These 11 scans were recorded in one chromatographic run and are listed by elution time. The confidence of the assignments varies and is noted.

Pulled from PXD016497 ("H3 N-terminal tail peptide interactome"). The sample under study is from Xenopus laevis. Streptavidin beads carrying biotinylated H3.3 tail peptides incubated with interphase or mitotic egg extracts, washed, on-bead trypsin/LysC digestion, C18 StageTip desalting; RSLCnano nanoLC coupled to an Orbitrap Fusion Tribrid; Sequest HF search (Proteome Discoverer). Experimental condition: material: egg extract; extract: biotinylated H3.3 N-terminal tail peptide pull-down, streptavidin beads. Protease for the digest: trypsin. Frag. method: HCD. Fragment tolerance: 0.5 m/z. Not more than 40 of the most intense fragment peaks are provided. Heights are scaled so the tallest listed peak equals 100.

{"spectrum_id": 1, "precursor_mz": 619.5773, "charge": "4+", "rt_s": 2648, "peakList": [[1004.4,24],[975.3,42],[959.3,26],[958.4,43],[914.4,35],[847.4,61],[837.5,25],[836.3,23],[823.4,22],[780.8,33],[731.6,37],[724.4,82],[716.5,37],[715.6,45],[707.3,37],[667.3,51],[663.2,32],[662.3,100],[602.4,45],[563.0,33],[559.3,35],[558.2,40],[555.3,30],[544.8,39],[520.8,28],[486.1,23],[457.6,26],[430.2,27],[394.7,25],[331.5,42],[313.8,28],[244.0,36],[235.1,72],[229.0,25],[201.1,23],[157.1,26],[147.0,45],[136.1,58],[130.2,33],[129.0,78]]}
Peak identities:
m/z 129.0: y1-H2O
m/z 147.0: y1
m/z 430.2: b4
m/z 457.6: b8++
m/z 558.2: b5
m/z 667.3: y12++
m/z 724.4: y13++
m/z 780.8: y14++
m/z 836.3: y15-NH3++ or y15-H2O++
m/z 914.4: b8
m/z 1004.4: y9
ID: KSTLQIDQLNTDLTAERSNAQK via the M+1 peak (0.90)
Chemical formula: C102H176N32O39
Explained intensity: 30%
Cleavages seen: 7 of 21
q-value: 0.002
Order not shown by the fragments: K1-L4, I6-Q8, T11-L13, T14-Q21

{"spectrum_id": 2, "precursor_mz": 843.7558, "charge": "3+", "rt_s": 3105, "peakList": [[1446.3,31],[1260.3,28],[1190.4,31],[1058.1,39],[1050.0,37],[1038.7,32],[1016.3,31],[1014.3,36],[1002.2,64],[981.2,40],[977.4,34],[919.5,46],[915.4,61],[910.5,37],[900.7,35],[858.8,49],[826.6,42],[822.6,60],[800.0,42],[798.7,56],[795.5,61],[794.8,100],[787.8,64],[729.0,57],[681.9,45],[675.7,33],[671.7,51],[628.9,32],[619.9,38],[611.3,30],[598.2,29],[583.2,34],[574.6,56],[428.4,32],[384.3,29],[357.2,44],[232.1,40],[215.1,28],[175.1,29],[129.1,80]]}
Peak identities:
m/z 175.1: y1
m/z 215.1: y2-NH3
m/z 232.1: y2
m/z 574.6: y5
m/z 598.2: b12-NH3++
m/z 611.3: b6-H2O
m/z 787.8: y14++
m/z 858.8: y16++
m/z 915.4: y17++
m/z 919.5: y8
m/z 1058.1: y20++
m/z 1190.4: y11
ID: QSAQLTALAAQQQAAEETDKVN[Deamidated]GR (0.90)
Chemical formula: C103H173N33O41
Explained intensity: 29%
Cleavages seen: 9 of 23
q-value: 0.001
Order not shown by the fragments: Q1-Q4, L5-A7, A14-E16, E17-D19, K20-N22

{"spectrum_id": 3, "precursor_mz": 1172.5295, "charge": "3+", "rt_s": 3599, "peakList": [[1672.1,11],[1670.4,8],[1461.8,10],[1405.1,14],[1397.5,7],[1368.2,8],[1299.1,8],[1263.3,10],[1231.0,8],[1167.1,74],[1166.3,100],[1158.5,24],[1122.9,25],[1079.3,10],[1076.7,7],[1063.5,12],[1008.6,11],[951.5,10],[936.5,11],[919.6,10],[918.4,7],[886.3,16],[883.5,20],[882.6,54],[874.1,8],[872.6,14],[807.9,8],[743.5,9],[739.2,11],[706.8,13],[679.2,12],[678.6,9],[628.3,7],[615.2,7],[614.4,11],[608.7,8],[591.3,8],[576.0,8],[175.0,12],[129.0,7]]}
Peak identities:
m/z 175.0: y1
m/z 591.3: b5
m/z 614.4: y11++
m/z 628.3: b11++
m/z 679.2: y12++
m/z 739.2: y7
m/z 743.5: y13++
m/z 807.9: y14++
m/z 872.6: y15++
m/z 886.3: y8
m/z 918.4: b8
m/z 1076.7: y27+++
m/z 1166.3: parent-H2O+++
m/z 1231.0: y21++
m/z 1299.1: y22++
m/z 1405.1: y24++
ID: VTSFRDLVHAQ[Deamidated]EEEEEEEEGQRFYAGGSER via the M+1 peak (0.70) or VTSFRDLVHAQEEEEEEEEGQRFYAGGSER via the M+2 peak (0.10) or VTSFRDLVHAQEEEEEEEEGQ[Deamidated]RFYAGGSER via the M+1 peak (0.05)

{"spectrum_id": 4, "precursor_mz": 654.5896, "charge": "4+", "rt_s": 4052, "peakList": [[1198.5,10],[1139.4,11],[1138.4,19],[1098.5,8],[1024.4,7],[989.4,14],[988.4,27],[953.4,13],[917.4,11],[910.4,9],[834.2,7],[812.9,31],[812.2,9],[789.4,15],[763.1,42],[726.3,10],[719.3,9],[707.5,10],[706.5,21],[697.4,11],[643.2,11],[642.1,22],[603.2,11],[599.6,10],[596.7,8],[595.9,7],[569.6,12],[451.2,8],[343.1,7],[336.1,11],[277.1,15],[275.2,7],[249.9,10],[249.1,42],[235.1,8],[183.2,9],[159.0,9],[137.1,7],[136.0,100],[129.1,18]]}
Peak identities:
m/z 129.1: y1-H2O
m/z 136.0: imm(Y)
m/z 159.0: imm(W)
m/z 249.1: a2
m/z 275.2: y2
m/z 277.1: b2
m/z 599.6: y11++
m/z 603.2: y5
m/z 763.1: y14++
m/z 789.4: y7
m/z 812.9: b13++
m/z 917.4: y8
m/z 988.4: y9
m/z 989.4: y9 isotope
m/z 1098.5: b18++
m/z 1198.5: y11
ID: YLYVDRNYVNNPLAQADWAAKK via the M+3 peak (0.90)
Chemical formula: C120H178N32O34
Explained intensity: 59%
Cleavages seen: 9 of 21
Order not shown by the fragments: Y1-L2, Y3-Y8, V9-N11, P12-L13, A16-D17

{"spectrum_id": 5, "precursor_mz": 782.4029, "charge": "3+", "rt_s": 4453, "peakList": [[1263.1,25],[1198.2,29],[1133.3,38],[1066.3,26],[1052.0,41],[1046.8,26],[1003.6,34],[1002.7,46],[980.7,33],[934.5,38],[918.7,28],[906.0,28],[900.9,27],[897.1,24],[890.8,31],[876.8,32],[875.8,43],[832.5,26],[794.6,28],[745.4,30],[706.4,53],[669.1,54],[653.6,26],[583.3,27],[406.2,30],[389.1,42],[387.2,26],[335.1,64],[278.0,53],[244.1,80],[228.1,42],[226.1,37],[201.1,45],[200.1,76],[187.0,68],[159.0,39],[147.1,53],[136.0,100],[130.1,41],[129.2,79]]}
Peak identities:
m/z 129.2: y1-H2O
m/z 147.1: y1
m/z 159.0: imm(W)
m/z 200.1: a2
m/z 228.1: b2
m/z 669.1: y18+++
m/z 706.4: y19+++
m/z 1002.7: y18++
ID: NIIHGSDSVDSANKEIALWFK via the M+1 peak (0.70) or RHSPSVRPEGFSPGMRPEPPK (0.15) or none of these (0.15)

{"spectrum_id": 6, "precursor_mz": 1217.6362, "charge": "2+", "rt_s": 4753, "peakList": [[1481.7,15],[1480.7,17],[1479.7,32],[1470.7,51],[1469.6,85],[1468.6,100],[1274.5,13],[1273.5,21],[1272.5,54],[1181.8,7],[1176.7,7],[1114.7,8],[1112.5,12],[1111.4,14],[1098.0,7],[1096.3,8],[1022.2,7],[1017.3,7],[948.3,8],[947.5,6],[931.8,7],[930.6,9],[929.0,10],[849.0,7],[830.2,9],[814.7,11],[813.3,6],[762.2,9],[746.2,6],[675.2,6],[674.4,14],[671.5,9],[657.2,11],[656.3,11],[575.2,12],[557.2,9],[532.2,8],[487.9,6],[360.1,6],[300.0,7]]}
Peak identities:
m/z 360.1: y3
m/z 532.2: y5
m/z 575.2: b6-H2O
m/z 674.4: b7-H2O
m/z 675.2: b7-H2O isotope
m/z 746.2: y7
m/z 947.5: b10-H2O
m/z 1272.5: y12
m/z 1273.5: y12 isotope
m/z 1468.6: y14
m/z 1469.6: y14 isotope
ID: VFTASSVSSVPVPSENVTITAGQR via the M+1 peak (0.60) or none of these (0.40)

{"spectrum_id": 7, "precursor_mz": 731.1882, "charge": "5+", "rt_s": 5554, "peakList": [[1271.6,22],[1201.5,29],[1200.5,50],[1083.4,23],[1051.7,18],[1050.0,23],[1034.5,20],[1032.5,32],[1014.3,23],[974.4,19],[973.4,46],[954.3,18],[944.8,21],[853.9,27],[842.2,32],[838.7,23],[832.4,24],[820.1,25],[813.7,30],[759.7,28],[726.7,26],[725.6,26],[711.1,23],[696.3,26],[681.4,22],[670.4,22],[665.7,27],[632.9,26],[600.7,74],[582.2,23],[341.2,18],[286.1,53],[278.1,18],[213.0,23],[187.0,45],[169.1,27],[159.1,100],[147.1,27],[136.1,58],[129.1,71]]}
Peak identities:
m/z 129.1: y1-H2O
m/z 136.1: imm(Y)
m/z 147.1: y1
m/z 159.1: a2
m/z 169.1: b2-H2O
m/z 187.0: b2
m/z 278.1: y2
m/z 286.1: b3
m/z 600.7: y11++
m/z 832.4: y7
m/z 838.7: b16++
m/z 944.8: b18++
m/z 1032.5: y9
m/z 1200.5: y11
m/z 1201.5: y11 isotope
m/z 1271.6: y12
ID: SVVLMSHLGRPDGVPMPDKYSLAPAAEELKALMK via the M+1 peak (0.90)
Chemical formula: C162H268N42O47S3
Explained intensity: 53%
Cleavages seen: 10 of 33
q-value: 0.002
Organism: Xenopus laevis
Order not shown by the fragments: S1-V2, L4-M16, P17-D18, K19-L22, P24-A25, A26-E27, E28-L32

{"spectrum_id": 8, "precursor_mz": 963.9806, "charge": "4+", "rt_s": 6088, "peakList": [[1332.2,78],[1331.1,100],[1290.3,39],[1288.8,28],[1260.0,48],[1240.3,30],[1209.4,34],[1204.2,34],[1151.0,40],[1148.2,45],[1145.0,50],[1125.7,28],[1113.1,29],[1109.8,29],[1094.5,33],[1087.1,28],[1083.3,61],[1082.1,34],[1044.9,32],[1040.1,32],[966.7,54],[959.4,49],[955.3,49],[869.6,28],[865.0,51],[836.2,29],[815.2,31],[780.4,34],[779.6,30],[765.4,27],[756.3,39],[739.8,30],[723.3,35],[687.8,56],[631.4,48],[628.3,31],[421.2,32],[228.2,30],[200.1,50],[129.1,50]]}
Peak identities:
m/z 421.2: b4
m/z 628.3: y5
m/z 631.4: b11++
m/z 687.8: b12++
m/z 723.3: b13++
m/z 756.3: y6
m/z 765.4: y20+++
m/z 869.6: y7
m/z 959.4: parent-H2O++++
m/z 1044.9: b19++
m/z 1204.2: y21++
m/z 1209.4: y32+++
ID: LLGHWEDSAHDLAIACKLDYDEDASTLLKEVQPR via the M+1 peak (0.90)
Chemical formula: C169H263N45O56S
Explained intensity: 28%
Cleavages seen: 10 of 33
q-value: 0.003
Organism: Xenopus laevis
Order not shown by the fragments: G3-H4, W5-D11, A15-D19, Y20-L27, E30-R34

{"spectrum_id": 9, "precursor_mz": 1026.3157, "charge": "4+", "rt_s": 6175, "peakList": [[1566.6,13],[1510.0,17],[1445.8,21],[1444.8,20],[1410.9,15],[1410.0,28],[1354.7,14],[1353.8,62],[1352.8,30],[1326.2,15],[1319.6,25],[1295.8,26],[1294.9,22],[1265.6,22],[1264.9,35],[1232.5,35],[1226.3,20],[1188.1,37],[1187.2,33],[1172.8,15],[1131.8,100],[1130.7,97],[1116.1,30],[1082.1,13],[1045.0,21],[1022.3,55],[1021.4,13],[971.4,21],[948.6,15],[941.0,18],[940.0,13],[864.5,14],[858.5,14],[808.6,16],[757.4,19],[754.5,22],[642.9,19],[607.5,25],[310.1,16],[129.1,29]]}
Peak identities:
m/z 129.1: y1-H2O
m/z 310.1: y2
m/z 607.5: b12++
m/z 642.9: b13++
m/z 754.5: y19+++
m/z 757.4: b8
m/z 808.6: b16++
m/z 858.5: b9
m/z 940.0: y24+++
m/z 971.4: b10
m/z 1082.1: y18++ or y28+++
m/z 1130.7: y19++
m/z 1131.8: y9
m/z 1187.2: y20++
m/z 1264.9: b35+++
m/z 1352.8: y23++
m/z 1444.8: y25++
ID: KEGNASGITLLEALDCIIPPQRPTNKPLRLPLQDVYK via the M+1 peak (0.25) or KEGNASGITLLEALDCIIPPQRPTN[Deamidated]KPLRLPLQDVYK (0.10) or KEGNASGITLLEALDCIIPPQ[Deamidated]RPTNKPLRLPLQDVYK (0.10) or KEGNASGITLLEALDCIIPPQRPTNKPLRLPLQ[Deamidated]DVYK (0.10) or none of these (0.45)

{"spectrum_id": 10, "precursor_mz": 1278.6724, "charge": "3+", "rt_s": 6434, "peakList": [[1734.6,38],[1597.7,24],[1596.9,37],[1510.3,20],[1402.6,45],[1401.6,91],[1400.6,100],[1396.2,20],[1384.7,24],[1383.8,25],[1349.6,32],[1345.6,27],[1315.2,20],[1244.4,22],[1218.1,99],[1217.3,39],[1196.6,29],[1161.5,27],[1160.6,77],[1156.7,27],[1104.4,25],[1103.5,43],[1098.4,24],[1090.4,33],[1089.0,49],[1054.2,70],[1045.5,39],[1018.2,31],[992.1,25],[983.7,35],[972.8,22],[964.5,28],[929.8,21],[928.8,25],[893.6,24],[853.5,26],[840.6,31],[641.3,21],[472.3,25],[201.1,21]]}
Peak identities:
m/z 472.3: y4
m/z 641.3: b6
m/z 893.6: b16++
m/z 928.8: b17++
m/z 972.8: b18++
m/z 1018.2: y9
m/z 1054.2: b19++
m/z 1089.0: y20++
m/z 1103.5: b20++
m/z 1160.6: b21++
m/z 1217.3: b22++
m/z 1244.4: y23++
m/z 1345.6: b12
m/z 1400.6: y13
m/z 1401.6: y13 isotope
m/z 1596.9: y29++
ID: LLVVTDPRADHQPITEASYVNIPTIALCNTDSPLR via the M+1 peak (0.30) or LLVVTDPRADHQPLTEASYVNIPTIALCNTDSPLR via the M+1 peak (0.30) or LLVVTDPRADHQPLTEASYVNLPTIALCNTDSPLR via the M+1 peak (0.30)

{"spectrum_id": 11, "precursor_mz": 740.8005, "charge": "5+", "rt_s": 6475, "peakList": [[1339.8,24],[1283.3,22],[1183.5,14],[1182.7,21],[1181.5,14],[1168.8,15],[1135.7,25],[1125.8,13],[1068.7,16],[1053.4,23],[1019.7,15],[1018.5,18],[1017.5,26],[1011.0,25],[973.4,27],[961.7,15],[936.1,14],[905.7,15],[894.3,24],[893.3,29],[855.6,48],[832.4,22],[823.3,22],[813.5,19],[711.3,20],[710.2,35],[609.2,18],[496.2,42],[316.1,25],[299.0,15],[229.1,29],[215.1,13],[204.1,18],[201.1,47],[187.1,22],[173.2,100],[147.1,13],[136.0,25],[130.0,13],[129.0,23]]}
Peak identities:
m/z 129.0: y1-H2O
m/z 136.0: imm(Y)
m/z 147.1: y1
m/z 173.2: a2
m/z 187.1: y2-NH3
m/z 201.1: b2
m/z 204.1: y2
m/z 215.1: b4++
m/z 316.1: b3
m/z 496.2: y4
m/z 609.2: y5
m/z 710.2: y6
m/z 711.3: y6 isotope
m/z 823.3: y7
m/z 855.6: b23+++
m/z 893.3: b24+++
m/z 936.1: b25+++
m/z 973.4: y17++
m/z 1053.4: y28+++
m/z 1068.7: b29+++
m/z 1135.7: y10
m/z 1182.7: b21++
ID: SIDLLTDWEKTKPVAGNLRPEEALQALTIYEGK via the M+1 peak (0.95)
Chemical formula: C166H268N42O53
Explained intensity: 65%
Cleavages seen: 15 of 32
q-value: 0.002
Order not shown by the fragments: S1-I2, T6-G16, N17-E21, E22-A23, Y30-E31